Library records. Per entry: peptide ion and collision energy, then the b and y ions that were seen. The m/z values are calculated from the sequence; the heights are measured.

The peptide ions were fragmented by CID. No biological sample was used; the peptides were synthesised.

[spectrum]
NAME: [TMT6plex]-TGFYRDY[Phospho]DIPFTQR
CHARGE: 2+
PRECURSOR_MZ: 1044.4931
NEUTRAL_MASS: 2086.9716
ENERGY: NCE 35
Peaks
[388.239,1] b2+; [404.225,2] y3+; [535.308,2] b3+; [551.294,1] y4+; [648.346,28] y5+; [664.281,2] b8++; [698.371,3] b4+; [761.430,100] y6+; [842.884,2] b11++; [850.877,1] y12++
[854.472,5] b5+; [876.457,2] y7+; [879.388,6] y13++; [893.408,1] b12++; [957.437,6] b13++; [969.499,22] b6+; [1119.487,15] y8+; [1212.529,3] b7+; [1234.514,3] y9+; [1327.556,66] b8+
[1440.640,16] b9+; [1684.761,1] b11+; [1913.867,1] b13+

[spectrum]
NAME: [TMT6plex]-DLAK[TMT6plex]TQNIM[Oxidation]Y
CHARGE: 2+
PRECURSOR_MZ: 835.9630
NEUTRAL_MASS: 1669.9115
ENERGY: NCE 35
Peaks
[329.117,3] y2+; [345.197,17] b1+; [442.201,1] y3+; [458.281,6] b2+; [494.316,2] b5++; [529.318,7] b3+; [556.244,1] y4+; [558.345,13] b6++; [607.326,2] y8++; [615.366,59] b7++
[663.868,4] y9++; [671.908,100] b8++; [745.426,78] b9++; [785.350,2] y6+; [886.576,13] b4+; [987.624,5] b5+; [1115.682,9] b6+; [1142.608,5] y7+; [1213.645,5] y8+; [1229.725,7] b7+
[1326.729,9] y9+; [1342.809,8] b8+

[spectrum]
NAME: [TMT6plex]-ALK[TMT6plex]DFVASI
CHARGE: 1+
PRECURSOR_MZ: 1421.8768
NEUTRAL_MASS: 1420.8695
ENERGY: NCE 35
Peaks
[771.549,18] b3+; [886.576,100] b4+; [1008.593,11] y7+; [1033.645,54] b5+; [1121.677,15] y8+; [1132.713,94] b6+; [1203.750,80] b7+; [1290.782,36] b8+

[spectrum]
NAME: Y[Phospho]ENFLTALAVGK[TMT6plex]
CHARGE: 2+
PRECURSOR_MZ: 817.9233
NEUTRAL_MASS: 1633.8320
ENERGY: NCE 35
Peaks
[373.080,3] b2+; [376.276,59] y1+; [433.297,100] y2+; [487.122,8] b3+; [501.331,1] y8++; [532.366,73] y3+; [574.866,4] y9++; [603.403,99] y4+; [631.887,6] y10++; [634.191,14] b4+
[696.408,5] y11++; [716.487,46] y5+; [747.275,35] b5+; [787.524,58] y6+; [848.323,15] b6+; [888.572,45] y7+; [919.360,11] b7+; [1001.656,17] y8+; [1032.444,35] b8+; [1103.481,38] b9+
[1148.724,11] y9+; [1202.549,64] b10+; [1259.571,22] b11+; [1262.767,4] y10+

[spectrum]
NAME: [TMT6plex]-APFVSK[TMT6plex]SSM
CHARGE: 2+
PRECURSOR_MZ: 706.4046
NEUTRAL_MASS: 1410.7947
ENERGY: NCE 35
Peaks
[301.207,35] b1+; [398.260,1] b2+; [544.847,13] b6++; [545.328,9] b3+; [556.305,10] y8++; [588.363,10] b7++; [631.879,14] b8++; [644.397,11] b4+; [681.380,6] y4+; [731.429,3] b5+
[768.412,21] y5+; [867.481,12] y6+; [1014.549,4] y7+; [1111.602,100] y8+

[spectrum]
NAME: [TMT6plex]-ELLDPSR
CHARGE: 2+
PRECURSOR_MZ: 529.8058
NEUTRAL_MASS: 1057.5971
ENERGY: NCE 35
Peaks
[175.119,4] y1+; [359.204,78] y3+; [472.297,1] b2+; [585.381,2] b3+; [700.408,100] b4+; [884.493,1] b6+

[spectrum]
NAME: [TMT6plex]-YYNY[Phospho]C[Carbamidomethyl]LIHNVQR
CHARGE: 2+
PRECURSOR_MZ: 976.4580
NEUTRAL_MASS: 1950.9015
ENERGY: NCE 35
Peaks
[303.178,1] y2+; [393.234,10] b1+; [402.246,2] y3+; [516.289,13] y4+; [556.297,7] b2+; [641.792,5] y9++; [653.348,38] y5+; [670.340,10] b3+; [718.817,6] b8++; [766.432,9] y6+
[775.839,2] b9++; [780.345,4] y11++; [825.373,5] b10++; [879.516,13] y7+; [889.402,9] b11++; [913.369,100] b4+; [1039.547,9] y8+; [1073.400,8] b5+; [1186.484,16] b6+; [1282.576,7] y9+
[1299.568,28] b7+; [1396.619,12] y10+; [1436.627,8] b8+; [1550.670,6] b9+; [1559.682,10] y11+; [1649.739,4] b10+; [1777.797,5] b11+

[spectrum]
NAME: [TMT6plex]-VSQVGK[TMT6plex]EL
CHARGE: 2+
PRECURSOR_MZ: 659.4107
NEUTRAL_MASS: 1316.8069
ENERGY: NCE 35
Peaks
[329.239,24] b1+; [387.750,2] y5++; [416.271,12] b2+; [529.342,36] b6++; [544.329,29] b3+; [593.863,100] b7++; [618.402,9] y3+; [643.398,22] b4+; [675.424,42] y4+; [700.419,6] b5+
[774.492,28] y5+; [902.551,12] y6+; [989.583,78] y7+; [1057.677,2] b6+

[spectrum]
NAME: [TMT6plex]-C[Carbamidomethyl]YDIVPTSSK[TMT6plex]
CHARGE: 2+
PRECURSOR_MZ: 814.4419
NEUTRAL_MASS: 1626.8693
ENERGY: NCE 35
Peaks
[376.276,10] y1+; [390.201,7] b1+; [463.308,13] y2+; [550.340,6] y3+; [553.264,6] b2+; [651.387,3] y4+; [668.291,73] b3+; [748.440,100] y5+; [781.375,38] b4+; [847.509,23] y6+
[880.444,67] b5+; [960.593,41] y7+; [977.496,1] b6+; [1075.620,7] y8+; [1078.544,2] b7+; [1165.576,7] b8+; [1238.683,8] y9+; [1252.608,2] b9+

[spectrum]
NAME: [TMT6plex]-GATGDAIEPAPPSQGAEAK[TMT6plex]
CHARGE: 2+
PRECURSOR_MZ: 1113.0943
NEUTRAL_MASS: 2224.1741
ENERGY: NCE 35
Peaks
[358.229,3] b2+; [376.276,11] y1+; [447.313,9] y2+; [459.276,3] b3+; [516.298,3] b4+; [576.355,3] y3+; [631.325,59] b5+; [647.393,4] y4+; [702.362,27] b6+; [704.414,15] y5+
[705.875,1] y12++; [762.417,1] y13++; [815.446,46] b7+; [832.473,3] y6+; [855.449,2] y15++; [883.960,5] y16++; [919.505,11] y7+; [934.484,5] y17++; [944.489,100] b8+; [970.002,4] y18++
[1016.557,12] y8+; [1041.541,20] b9+; [1184.647,5] y10+; [1209.631,3] b11+; [1281.700,48] y11+; [1393.716,8] b13+; [1410.743,10] y12+; [1521.775,4] b14+; [1523.827,4] y13+; [1594.864,17] y14+
[1649.833,2] b16+; [1778.876,4] b17+; [1849.913,5] b18+; [1867.960,1] y17+; [1938.997,1] y18+

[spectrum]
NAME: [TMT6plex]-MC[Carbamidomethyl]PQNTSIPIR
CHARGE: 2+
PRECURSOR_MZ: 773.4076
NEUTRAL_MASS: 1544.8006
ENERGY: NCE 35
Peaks
[288.203,2] y2+; [343.713,1] y6++; [361.211,27] b1+; [385.256,21] y3+; [498.340,9] y4+; [513.291,4] y9++; [521.241,51] b2+; [585.372,16] y5+; [593.306,4] y10++; [618.294,4] b3+
[686.420,15] y6+; [746.353,39] b4+; [800.462,11] y7+; [860.396,15] b5+; [928.521,6] y8+; [961.443,10] b6+; [1025.574,100] y9+; [1048.475,24] b7+; [1161.559,50] b8+; [1185.604,47] y10+
[1258.612,4] b9+; [1371.696,18] b10+